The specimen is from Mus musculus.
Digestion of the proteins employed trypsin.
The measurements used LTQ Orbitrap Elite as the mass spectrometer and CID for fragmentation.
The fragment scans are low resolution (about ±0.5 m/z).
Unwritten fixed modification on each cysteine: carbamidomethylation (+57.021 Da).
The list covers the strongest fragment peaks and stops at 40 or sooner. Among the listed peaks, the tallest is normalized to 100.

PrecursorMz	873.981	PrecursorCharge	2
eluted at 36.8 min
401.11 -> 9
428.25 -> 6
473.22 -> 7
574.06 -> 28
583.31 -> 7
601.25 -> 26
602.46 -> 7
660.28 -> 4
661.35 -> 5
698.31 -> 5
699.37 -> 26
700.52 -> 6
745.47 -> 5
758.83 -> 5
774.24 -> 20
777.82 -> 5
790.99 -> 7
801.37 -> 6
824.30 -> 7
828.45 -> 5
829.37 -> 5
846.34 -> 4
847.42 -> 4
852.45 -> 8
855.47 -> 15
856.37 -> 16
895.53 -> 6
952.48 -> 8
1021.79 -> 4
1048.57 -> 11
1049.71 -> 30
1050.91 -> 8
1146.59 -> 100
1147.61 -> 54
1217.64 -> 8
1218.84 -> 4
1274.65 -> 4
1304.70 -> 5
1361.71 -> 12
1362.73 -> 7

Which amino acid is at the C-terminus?
It is arginine (R).

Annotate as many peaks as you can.
473.22 y4, 699.37 y6 +PE, 895.53 y8 +PV, 952.48 y9 +G, 1049.71 y10 +P, 1146.59 y11 +P, 574.06 y11++, 1217.64 y12 +A, 1304.70 y13 +S, 1361.71 y14 +G, 745.47 y15++ +K, 774.24 y16++ +G, 601.25 b7, 698.31 b8 +P, 852.45 b10 +PG, 1048.57 b12 +PV, 1274.65 b14 +PE, 583.31 b7-H2O, 700.52 y6 13C, 1050.91 y10 13C, 1147.61 y11 13C, 1362.73 y14 13C

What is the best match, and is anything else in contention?
SLGKGSAPPGPVPEGQIR
P(correct): 99%

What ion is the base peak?
Ion: y11. m/z: 1146.59. Corresponds to the last 11 residues (PPGPVPEGQIR), charge 1+.

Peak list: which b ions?
b7, b8, b10, b12 and b14.

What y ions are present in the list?
y4, y6, y8, y9, y10, y11, y12, y13, y14, y15 and y16.